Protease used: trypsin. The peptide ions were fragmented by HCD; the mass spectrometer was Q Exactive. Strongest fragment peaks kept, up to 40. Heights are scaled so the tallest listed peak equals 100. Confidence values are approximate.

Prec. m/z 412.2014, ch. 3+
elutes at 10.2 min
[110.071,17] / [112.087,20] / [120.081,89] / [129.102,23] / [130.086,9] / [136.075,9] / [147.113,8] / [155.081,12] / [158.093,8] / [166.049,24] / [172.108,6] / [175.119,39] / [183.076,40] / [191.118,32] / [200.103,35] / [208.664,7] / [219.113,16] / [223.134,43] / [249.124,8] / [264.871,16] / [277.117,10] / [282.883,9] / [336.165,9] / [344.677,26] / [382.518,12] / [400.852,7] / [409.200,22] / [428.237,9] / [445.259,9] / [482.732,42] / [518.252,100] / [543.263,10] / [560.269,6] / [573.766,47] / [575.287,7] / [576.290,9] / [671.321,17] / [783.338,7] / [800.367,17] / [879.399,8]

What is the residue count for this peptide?
It contains 10 residues.

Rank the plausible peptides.
AQAFEQDNRR (99%)

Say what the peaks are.
ion	m/z
y1	175.119
y3	445.259
y3^2+	223.134
y5^2+	344.677
y6^2+	409.200
y7^2+	482.732
y8^2+	518.252
b2	200.103
y1-NH3	158.093
y3-NH3	428.237
y4-NH3	543.263
y5-NH3	671.321
y5-NH3^2+	336.165
y6-NH3	800.367
y9-NH3^2+	573.766
b2-NH3	183.076
a2	172.108
int AF-CO	191.118
int AF	219.113
int FE-CO	249.124
int FE	277.117
immonium R-NH3	112.087
immonium F	120.081

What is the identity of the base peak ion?
The peak at m/z 518.252 comes from y8^2+, that is, the last 8 residues (AFEQDNRR), charge 2+.

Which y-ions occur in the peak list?
y1, y3, y5, y6, y7 and y8.

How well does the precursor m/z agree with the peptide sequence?
m/z calculated: 412.2023. Resulting error: -2.2 ppm.